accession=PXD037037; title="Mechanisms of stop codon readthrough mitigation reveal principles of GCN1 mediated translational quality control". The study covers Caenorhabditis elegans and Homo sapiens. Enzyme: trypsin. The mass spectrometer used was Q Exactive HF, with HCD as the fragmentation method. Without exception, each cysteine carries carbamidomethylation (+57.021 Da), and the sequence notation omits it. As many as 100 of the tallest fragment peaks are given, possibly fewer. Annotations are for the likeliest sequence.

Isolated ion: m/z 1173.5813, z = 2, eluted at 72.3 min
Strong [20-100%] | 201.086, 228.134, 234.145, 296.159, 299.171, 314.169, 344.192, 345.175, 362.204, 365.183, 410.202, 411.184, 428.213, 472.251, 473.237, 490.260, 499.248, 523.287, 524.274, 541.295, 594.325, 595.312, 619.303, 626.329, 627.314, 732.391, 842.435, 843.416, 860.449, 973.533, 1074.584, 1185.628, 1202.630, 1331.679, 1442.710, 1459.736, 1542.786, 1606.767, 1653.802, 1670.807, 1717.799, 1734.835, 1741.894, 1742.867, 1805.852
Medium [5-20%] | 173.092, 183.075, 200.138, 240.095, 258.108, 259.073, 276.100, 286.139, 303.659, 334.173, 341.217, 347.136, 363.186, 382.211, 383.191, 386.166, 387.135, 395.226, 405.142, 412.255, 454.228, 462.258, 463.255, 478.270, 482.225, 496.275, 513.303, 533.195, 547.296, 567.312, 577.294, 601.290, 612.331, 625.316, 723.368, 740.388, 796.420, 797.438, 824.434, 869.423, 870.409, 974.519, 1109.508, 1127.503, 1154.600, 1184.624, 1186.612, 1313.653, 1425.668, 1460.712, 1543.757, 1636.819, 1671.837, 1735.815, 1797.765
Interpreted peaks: 173.092 is a2 | 183.075 is b2-H2O | 200.138 is internal LN-CO | 201.086 is b2 | 228.134 is internal LN | 234.145 is y2 | 240.095 is internal QE-H2O | 258.108 is internal QE | 276.100 is internal QM[+15.9949] | 296.159 is b3-H2O | 299.171 is internal ALN | 314.169 is b3 | 341.217 is internal LNL | 344.192 is y3-H2O | 345.175 is y3-NH3 | 347.136 is internal AQM[+15.9949] | 362.204 is y3 | 386.166 is internal QEQ | 387.135 is internal M[+15.9949]QE-H2O | 405.142 is internal M[+15.9949]QE | 410.202 is b4-H2O | 411.184 is b4-NH3 | 412.255 is internal ALNL | 428.213 is b4 | 472.251 is y4-H2O | 473.237 is y4-NH3 | 490.260 is y4 | 499.248 is internal QLEQ | 513.303 is a5 | 523.287 is b5-H2O | 524.274 is b5-NH3 | 541.295 is b5 | 594.325 is b6-H2O | 595.312 is b6-NH3 | 601.290 is y5-H2O | 612.331 is b6 | 619.303 is y5 | 723.368 is b7-NH3 | 732.391 is y6 | 740.388 is b7 | 842.435 is y7-H2O | 843.416 is y7-NH3 | 860.449 is y7 | 869.423 is b8-H2O | 870.409 is b8-NH3 | 973.533 is y8 | 1074.584 is y9 | 1127.503 is b10-NH3 | 1184.624 is y10-H2O | 1185.628 is y10-NH3 | 1202.630 is y10 | 1313.653 is y11-H2O | 1331.679 is y11 | 1442.710 is y12-NH3 | 1459.736 is y12 | 1606.767 is y13 | 1717.799 is y14-NH3 | 1734.835 is y14 | 1805.852 is y15
Proposed peptide: EALNLAQM[+15.9949]QEQTLQLEQQSK
Confidence: 99%
Alternative assignments: none
Theoretical neutral mass: 2345.1533 Da
Intensity explained: 74%
Bonds covered: 17 of 19
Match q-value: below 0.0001
From protein: ATPase family AAA domain-containing protein 3B (ATAD3B, Q5T9A4)
Position in protein: 73-92
Precursor neutral mass: 2345.148 Da